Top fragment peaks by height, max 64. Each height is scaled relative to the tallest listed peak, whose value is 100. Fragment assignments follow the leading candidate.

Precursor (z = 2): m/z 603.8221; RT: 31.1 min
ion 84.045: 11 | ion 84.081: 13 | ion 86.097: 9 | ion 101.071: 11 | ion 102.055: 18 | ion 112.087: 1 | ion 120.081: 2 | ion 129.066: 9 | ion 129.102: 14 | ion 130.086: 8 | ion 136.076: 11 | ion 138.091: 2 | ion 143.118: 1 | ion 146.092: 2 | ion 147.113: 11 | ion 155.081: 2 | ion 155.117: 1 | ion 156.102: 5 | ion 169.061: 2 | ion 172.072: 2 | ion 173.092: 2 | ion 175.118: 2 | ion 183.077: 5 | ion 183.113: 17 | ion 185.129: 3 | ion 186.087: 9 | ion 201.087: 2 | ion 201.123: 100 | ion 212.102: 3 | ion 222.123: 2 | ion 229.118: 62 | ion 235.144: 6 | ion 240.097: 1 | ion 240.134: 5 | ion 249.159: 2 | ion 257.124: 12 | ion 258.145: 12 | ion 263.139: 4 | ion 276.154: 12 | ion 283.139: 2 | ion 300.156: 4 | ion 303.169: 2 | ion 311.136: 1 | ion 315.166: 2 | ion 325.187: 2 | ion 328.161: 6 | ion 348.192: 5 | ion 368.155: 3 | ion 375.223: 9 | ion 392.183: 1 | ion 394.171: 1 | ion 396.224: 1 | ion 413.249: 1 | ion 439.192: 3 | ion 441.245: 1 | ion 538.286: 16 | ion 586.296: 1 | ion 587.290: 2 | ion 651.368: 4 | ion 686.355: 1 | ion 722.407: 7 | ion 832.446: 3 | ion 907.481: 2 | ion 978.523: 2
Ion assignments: 147.113 [y1], 276.154 [y2], 375.223 [y3], 538.286 [y4], 651.368 [y5], 722.407 [y6], 907.481 [y8], 978.523 [y9], 229.118 [b2], 300.156 [b3], 129.102 [y1-H2O], 130.086 [y1-NH3], 258.145 [y2-H2O], 201.123 [a2], 129.066 [internal AG], 173.092 [internal EA-CO], 183.077 [internal EA-H2O], 185.129 [internal AI], 186.087 [internal GQ], 201.087 [internal EA], 235.144 [internal YV-CO], 257.124 [internal AGQ], 263.139 [internal YV], 328.161 [internal AGQA], 348.192 [internal AIY], 392.183 [internal YVE], 84.045 [imm(E-H2O)], 84.081 [imm(K-NH3)], 86.097 [imm(L/I)], 101.071 [imm(Q)], 102.055 [imm(E)], 136.076 [imm(Y)]
Proposed peptide: VEAGQAIYVEK
Match confidence: near certain
Chemical formula: C54H87N13O18
Share of listed intensity explained: 83%
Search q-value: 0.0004
Protein match: Large ribosomal subunit protein bL21 (rplU, A0A0B6AJ11)
Residues: 14-24
Protein's organism: Priestia megaterium
Residues whose order the peaks leave open: V1-E2, G4-Q5

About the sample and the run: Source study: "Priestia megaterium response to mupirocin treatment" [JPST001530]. The sample is from Priestia megaterium NBRC 15308 = ATCC 14581. Protease for the digest: trypsin. Tandem mass spectra were obtained on Q Exactive.